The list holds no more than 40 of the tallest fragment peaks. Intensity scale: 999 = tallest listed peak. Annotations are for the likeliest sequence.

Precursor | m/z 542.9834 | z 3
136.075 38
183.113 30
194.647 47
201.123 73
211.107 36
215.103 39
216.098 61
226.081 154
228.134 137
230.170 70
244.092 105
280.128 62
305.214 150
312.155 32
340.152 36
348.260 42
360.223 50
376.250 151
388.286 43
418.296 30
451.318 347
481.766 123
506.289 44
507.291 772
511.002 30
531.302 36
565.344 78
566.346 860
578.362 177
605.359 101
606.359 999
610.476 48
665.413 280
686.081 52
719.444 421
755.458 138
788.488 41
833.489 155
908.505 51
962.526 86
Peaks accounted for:
m/z 451.318: y1 +K(+304.21)
m/z 566.346: y2 +D
m/z 665.413: y3 +V
m/z 908.505: y5 +NE
m/z 376.250: b1 +(+304.21)-A
m/z 507.291: b2 +M
m/z 606.359: b3 +V
m/z 719.444: b4 +L
m/z 833.489: b5 +N
m/z 962.526: b6 +E
m/z 348.260: a1
m/z 578.362: a3
m/z 215.103: int. VD
m/z 216.098: int. NE-CO
m/z 226.081: int. NE-H2O
m/z 228.134: int. LN
m/z 244.092: int. NE
m/z 305.214: tag ion
Interpretation: (+304.21)-AMVLNEVDK(+304.21) (99%)
PTMs: a TMTpro tag on the N-terminus and a TMTpro tag on K9 | Precursor error: -1.5 ppm | Backbone bonds with an ion: 8 of 8 | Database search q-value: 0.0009 | Source protein: Oxysterol-binding protein-related protein 1 (OSBPL1A, Q9BXW6) | Protein's organism: Homo sapiens | Residues whose order the peaks leave open: none

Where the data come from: The origin of the sample is Homo sapiens. The sample: run type: fraction series; material: spinal cord tissue; extract: high-pH reversed-phase peptide fraction; fraction: 86. Protein cleavage by trypsin. Instrument: Orbitrap Astral, HCD.